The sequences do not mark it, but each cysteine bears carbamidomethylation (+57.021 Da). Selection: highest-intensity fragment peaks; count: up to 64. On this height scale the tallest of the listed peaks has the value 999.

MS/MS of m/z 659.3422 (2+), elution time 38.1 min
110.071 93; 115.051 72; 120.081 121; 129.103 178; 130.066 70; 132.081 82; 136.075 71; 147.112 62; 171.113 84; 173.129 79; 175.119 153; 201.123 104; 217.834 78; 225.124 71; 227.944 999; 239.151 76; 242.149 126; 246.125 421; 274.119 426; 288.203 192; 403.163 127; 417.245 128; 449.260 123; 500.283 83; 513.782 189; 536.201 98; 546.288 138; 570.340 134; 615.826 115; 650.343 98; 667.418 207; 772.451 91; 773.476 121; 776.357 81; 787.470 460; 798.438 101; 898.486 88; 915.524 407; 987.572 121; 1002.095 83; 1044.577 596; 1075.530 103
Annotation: y1 (175.119) | y2 (288.203) | y3 (417.245) | y4 (546.288) | y6 (787.470) | y7 (915.524) | y8 (1044.577) | y9++ (615.826) | b2 (274.119) | b3 (403.163) | y7-NH3 (898.486) | y7-H2O++ (449.260) | y8-H2O++ (513.782) | a2 (246.125) | parent-H2O++ (650.343)
Peptide call: SWEQKLEEIR
How sure: secure
Also possible: -
Modifications: none
Cleavages seen: 8 of 9
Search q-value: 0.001
Protein: Hsp90 co-chaperone Cdc37 (Cdc37, A0AAX6RTZ0)
Residues: 97-106
Neutral mass: 1316.670 Da
Residues the ladder does not order: K5-L6

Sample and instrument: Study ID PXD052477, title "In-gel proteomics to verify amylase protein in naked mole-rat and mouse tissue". Species listed for the study: Mus musculus and Heterocephalus glaber. Experimental condition: extract: in-gel tryptic digest. The protein sample was treated with trypsin for digestion. Spectra were recorded on Orbitrap Exploris 480 using HCD fragmentation.